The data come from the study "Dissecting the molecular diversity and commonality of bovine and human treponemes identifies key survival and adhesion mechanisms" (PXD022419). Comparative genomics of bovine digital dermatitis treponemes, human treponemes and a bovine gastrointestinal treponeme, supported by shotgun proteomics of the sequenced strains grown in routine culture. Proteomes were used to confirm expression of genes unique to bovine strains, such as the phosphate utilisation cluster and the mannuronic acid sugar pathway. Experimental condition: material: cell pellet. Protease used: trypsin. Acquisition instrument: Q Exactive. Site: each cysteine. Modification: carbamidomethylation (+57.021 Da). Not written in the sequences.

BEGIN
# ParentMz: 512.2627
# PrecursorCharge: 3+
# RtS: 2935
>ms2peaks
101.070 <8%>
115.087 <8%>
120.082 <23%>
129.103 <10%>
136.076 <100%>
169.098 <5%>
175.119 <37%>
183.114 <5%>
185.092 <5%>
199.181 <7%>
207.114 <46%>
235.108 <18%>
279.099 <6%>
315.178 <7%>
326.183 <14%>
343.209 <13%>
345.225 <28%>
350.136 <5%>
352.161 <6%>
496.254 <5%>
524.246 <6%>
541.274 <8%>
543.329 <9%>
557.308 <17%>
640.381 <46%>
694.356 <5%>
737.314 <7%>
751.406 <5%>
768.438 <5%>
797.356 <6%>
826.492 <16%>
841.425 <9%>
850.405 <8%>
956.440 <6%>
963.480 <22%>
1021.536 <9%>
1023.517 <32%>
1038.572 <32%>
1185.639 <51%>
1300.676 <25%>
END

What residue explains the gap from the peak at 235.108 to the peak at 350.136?
The residue mass of aspartate (D) is 115.027, which matches the gap of 115.028.

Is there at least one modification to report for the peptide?
None.

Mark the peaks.
ion	m/z
y1+ +R	175.119
y3+ +AV	345.225
y5+ +PD	557.308
y7+ +RI	826.492
y9+ +PD	1038.572
y10+ +F	1185.639
y11+ +D	1300.676
b2+ +AY	235.108
b3+ +D	350.136
y9-NH3+	1021.536
a2+	207.114
int(YD)	279.099
int(PDRIPD)	694.356
imm. F	120.082
imm. Y	136.076

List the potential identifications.
AYDFPDRIPDAVR
Probability correct: 99%
Alternatives: none close
Probable second peptide in the scan: AANGNILIQPSIPAR (3+), giving y3+ 343.209, b6+ 541.274, y5+ 543.329, y6+ 640.381, y7+ 768.438